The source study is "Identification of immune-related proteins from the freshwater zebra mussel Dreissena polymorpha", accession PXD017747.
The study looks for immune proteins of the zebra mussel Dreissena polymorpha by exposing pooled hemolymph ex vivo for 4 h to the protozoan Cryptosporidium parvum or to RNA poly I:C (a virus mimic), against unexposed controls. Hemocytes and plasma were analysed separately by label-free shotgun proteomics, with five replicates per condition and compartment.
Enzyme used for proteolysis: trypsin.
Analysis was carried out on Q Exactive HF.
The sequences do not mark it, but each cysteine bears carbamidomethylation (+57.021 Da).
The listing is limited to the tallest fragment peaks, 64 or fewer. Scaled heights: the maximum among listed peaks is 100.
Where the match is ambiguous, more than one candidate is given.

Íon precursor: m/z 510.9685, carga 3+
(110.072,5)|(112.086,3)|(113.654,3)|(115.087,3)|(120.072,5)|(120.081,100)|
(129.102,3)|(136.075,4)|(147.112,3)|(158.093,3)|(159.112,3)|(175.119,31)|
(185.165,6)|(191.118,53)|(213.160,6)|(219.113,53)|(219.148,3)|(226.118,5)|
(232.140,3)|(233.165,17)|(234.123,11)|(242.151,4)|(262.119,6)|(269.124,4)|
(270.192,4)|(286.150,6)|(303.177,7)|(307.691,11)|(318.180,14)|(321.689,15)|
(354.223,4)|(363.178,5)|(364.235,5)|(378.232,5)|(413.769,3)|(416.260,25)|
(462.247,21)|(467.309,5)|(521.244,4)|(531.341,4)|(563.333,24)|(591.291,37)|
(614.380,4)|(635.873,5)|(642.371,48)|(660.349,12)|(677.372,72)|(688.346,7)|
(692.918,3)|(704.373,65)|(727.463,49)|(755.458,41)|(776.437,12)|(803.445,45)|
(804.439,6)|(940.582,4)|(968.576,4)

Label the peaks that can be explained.
112.086,immonium R-17
120.081,immonium F
158.093,y1-17
175.119,y1
185.165,int LV-28
213.160,int LV
226.118,int PQ
233.165,a2
234.123,int NF-28
242.151,int QL
262.119,int NF
270.192,int LR
286.150,y2-17
303.177,y2
321.689,b5^2+
378.232,b6^2+
416.260,y3
563.333,y4
614.380,a5
635.873,y10^2+
642.371,b5
660.349,y5-17
677.372,y5
727.463,a6
755.458,b6
776.437,y6
968.576,b8

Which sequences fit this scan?
FLRPQLVNFLQR
Estimated confidence: firm
Probably co-isolated: AFVLEVMGR/2 at m/z 511.28, with b2 219.113, y2 232.140, b3 318.180, y3 363.178, y4 462.247, y5 591.291, y6 704.373, y7 803.445